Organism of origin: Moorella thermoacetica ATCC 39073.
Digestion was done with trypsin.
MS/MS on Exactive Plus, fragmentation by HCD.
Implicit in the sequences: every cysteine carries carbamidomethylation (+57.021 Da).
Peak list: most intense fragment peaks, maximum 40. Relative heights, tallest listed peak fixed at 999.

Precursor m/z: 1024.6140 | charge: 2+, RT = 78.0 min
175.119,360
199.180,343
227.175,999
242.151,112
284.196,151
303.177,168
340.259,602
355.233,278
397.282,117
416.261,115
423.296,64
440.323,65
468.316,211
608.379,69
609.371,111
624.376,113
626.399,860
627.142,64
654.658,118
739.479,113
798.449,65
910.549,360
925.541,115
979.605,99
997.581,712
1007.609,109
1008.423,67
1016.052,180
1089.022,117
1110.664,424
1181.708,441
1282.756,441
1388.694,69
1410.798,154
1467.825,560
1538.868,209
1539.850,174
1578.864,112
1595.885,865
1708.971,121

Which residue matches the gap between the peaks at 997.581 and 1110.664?
Taking the difference yields 113.083, in agreement with leucine or isoleucine (L/I), residue mass 113.084.

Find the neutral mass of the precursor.
M = (m/z − 1.00728) × 2 = 2047.213 Da.

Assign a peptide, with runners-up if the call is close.
ILLIGAGQTALSGNLPLLQR
Chance of being right: 0.99

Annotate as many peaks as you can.
175.119 -> y1, 199.180 -> a2, 227.175 -> b2, 242.151 -> internal-LQ, 284.196 -> internal-LIG, 303.177 -> y2, 340.259 -> b3, 355.233 -> internal-LLQ, 397.282 -> internal-LLIG, 416.261 -> y3, 609.371 -> y5-NH3, 626.399 -> y5, 739.479 -> y6, 798.449 -> y16^2+, 910.549 -> y8, 997.581 -> y9, 1110.664 -> y10, 1181.708 -> y11, 1282.756 -> y12, 1410.798 -> y13, 1467.825 -> y14, 1538.868 -> y15, 1578.864 -> y16-NH3, 1595.885 -> y16, 1708.971 -> y17

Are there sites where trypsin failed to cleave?
There are none.

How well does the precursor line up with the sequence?
Expected m/z 1024.6150; deviation -0.9 ppm.

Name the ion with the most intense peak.
That peak, m/z 227.175, is b2: the first 2 residues (IL), charge 1+.

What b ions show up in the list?
b2 and b3.